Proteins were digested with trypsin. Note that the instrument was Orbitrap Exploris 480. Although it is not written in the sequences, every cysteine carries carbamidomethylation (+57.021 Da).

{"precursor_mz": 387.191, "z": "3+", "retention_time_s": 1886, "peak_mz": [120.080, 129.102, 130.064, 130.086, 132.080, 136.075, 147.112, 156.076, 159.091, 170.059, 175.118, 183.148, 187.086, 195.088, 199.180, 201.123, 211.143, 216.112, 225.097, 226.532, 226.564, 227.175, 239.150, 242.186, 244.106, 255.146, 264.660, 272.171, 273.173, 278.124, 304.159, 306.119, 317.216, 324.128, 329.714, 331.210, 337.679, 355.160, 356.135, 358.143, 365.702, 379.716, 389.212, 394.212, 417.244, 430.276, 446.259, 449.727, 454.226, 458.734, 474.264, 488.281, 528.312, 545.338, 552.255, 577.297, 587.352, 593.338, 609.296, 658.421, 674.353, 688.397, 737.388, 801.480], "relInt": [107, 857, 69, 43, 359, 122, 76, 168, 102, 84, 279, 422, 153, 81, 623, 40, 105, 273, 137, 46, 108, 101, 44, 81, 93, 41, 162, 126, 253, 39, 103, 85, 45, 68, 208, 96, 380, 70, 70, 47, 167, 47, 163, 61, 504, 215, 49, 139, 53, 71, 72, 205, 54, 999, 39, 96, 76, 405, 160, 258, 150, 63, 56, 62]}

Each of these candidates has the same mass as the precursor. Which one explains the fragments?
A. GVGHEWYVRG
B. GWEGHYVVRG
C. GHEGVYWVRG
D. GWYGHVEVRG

B - GWEGHYVVRG.

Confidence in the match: firm, 99%
Labelled peaks: immonium Y = 136.075 | immonium W = 159.091 | a2 = 216.112 | b2 = 244.106 | y3 = 331.210 | y6²⁺ = 365.702 | y7²⁺ = 394.212 | y4 = 430.276 | y8-H2O²⁺ = 449.727 | y8²⁺ = 458.734 | y5 = 593.338